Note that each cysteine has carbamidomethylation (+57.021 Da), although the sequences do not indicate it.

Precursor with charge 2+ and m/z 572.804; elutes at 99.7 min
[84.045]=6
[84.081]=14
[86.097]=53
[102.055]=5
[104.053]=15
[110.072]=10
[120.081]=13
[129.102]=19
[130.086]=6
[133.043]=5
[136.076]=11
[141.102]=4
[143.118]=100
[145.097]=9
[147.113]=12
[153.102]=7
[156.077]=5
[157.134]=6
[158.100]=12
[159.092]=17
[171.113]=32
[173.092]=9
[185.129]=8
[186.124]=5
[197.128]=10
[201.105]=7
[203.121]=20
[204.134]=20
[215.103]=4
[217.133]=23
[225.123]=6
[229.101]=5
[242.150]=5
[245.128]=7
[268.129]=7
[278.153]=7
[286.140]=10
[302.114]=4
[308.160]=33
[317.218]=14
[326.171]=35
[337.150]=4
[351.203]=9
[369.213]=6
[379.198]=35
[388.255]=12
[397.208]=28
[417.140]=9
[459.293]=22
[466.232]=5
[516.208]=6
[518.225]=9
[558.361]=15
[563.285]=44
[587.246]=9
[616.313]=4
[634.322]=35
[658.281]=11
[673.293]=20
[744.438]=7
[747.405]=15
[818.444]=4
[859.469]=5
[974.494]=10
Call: AVDDWVAAIGK
Estimated probability: 99%
Formula: C52H81N13O16; Explained intensity: 45%; Backbone bonds with an ion: 9 of 10; Organism: Dicentrarchus labrax
Assigned peaks:
mz,ion
84.081,imm K-17
86.097,imm L/I
129.102,y1-18
130.086,y1-17
143.118,a2
147.113,y1
153.102,b2-18
159.092,imm W
171.113,b2
186.124,y2-18
204.134,y2
242.150,int. VAA
268.129,b3-18
286.140,b3
317.218,y3
388.255,y4
417.140,int. DDW
459.293,y5
516.208,int. VDDW
558.361,y6
587.246,b5
744.438,y7
859.469,y8
974.494,y9

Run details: The sample was obtained from Dicentrarchus labrax. Conditions of this sample: material: liver; time: 85 days of feeding. Protease used: trypsin. Analysis was carried out on Q Exactive.